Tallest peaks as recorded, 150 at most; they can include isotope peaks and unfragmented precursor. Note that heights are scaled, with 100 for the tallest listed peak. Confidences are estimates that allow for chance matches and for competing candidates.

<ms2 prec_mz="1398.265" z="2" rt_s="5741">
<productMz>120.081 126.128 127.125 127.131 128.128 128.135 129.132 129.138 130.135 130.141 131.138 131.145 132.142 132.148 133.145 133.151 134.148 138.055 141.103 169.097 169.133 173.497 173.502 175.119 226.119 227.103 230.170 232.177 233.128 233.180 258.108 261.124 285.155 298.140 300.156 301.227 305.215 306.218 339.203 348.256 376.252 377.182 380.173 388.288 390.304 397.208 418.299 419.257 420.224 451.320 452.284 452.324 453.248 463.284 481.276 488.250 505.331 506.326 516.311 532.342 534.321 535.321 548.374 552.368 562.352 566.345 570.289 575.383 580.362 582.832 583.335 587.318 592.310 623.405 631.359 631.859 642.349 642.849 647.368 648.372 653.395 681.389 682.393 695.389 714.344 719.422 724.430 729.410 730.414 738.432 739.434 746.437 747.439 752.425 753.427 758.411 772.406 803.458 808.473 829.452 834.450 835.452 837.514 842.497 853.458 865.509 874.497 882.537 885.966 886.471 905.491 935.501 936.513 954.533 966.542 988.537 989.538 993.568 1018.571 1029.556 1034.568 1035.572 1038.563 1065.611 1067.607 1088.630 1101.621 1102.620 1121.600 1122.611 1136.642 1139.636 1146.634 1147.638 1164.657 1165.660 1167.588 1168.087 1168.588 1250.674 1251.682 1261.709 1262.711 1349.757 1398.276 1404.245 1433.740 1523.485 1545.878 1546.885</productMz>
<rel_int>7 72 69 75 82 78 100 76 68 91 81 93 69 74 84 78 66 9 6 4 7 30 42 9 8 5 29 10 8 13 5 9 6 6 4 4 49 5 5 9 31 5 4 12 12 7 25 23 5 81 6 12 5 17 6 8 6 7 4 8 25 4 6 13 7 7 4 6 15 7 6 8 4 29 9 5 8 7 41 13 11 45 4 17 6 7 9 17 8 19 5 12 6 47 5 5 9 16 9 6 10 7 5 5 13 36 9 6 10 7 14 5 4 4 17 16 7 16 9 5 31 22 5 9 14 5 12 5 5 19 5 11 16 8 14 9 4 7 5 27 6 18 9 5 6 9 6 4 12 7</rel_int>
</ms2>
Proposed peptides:
1) (tmtpro)-ASAFALQEQPVVNAVIDDATK(tmtpro), 0.90
PTMs: a TMTpro tag on the N-terminus and a TMTpro tag on K21 | Calculated monoisotopic mass: 2794.5362 Da | Bonds covered: 18 of 20 | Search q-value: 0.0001 | From protein: Dihydrolipoyllysine-residue succinyltransferase component of 2-oxoglutarate dehydrogenase complex, mitochondrial (Dlst, Q01205) | Location: 288-308 | Taxon: Rattus norvegicus | Neutral mass: 2794.515 Da
Fragment matches:
mz,ion
129.132,tag reporter
131.145,tag reporter
130.141,tag reporter
133.145,tag reporter
128.128,tag reporter
131.138,tag reporter
451.320,y1
133.151,tag reporter
128.135,tag reporter
129.138,tag reporter
127.131,tag reporter
132.148,tag reporter
126.128,tag reporter
132.142,tag reporter
127.125,tag reporter
130.135,tag reporter
134.148,tag reporter
305.215,whole tag
752.425,b5
681.389,b4
865.509,b6
376.252,b1
623.405,y3
1250.674,b9
534.321,b3
738.432,y4
1122.611,b8
463.284,b2
966.542,y6
993.568,b7
853.458,y5
552.368,y2
452.324,y1 13C
653.395,a4
348.256,a1
724.430,a5
1065.611,y7
120.081,Imm-F
506.326,a3
1251.682,b9 13C
481.276,int PVVNA
1398.276,p++
285.155,int VNA
1349.757,y10
753.427,b5 13C
377.182,int SAFA
1136.642,y8
837.514,a6
306.218,whole tag 13C
739.434,y4 13C
516.311,b3-H2O
682.393,b4 13C
535.321,b3 13C

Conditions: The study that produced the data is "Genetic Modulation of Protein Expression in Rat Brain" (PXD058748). Taxonomy: Rattus norvegicus. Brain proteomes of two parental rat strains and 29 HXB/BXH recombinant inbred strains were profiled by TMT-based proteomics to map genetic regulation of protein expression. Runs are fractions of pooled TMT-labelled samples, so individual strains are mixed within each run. Recorded for this sample: material: whole brain. The proteins were cleaved with trypsin. The fragmentation method was HCD, and the measurements were made on Orbitrap Fusion.